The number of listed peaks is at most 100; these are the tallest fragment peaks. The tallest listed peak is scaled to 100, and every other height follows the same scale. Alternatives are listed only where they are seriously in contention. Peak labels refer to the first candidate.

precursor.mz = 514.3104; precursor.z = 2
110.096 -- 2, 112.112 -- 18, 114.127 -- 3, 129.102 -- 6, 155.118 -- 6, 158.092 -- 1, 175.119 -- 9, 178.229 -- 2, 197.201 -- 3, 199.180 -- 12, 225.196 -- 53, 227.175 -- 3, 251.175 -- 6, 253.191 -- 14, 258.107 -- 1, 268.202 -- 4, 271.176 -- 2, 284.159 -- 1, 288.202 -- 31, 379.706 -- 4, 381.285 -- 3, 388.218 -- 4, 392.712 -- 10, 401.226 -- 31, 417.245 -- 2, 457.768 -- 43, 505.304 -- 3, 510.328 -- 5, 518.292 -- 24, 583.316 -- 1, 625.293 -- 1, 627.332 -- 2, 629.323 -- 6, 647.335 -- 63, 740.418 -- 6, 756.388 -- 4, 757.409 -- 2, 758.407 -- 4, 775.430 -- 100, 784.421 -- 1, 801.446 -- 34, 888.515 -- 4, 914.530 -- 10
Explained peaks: 175.119 -> y1+ +R | 288.202 -> y2+ +L | 417.245 -> y3+ +E | 518.292 -> y4+ +T | 647.335 -> y5+ +E | 775.430 -> y6+ +K | 388.218 -> y6++ | 888.515 -> y7+ +L | 253.191 -> b2+ +(+26.02)-IL | 381.285 -> b3+ +K | 510.328 -> b4+ +E | 740.418 -> b6+ +TE | 158.092 -> y1-NH3+ | 271.176 -> y2-NH3+ | 629.323 -> y5-H2O+ | 758.407 -> y6-NH3+ | 379.706 -> y6-NH3++ | 112.112 -> a1+ | 225.196 -> a2+ | 505.304 -> p-H2O++
Ranking:
#1 (+26.02)-ILKETELR: very low

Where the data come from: Sampled organism(s): Homo sapiens. Sample conditions: material: ErbB2 immunoprecipitate, gel band. enzyme=trypsin. The mass spectrometer used was Orbitrap Fusion, with HCD as the fragmentation method.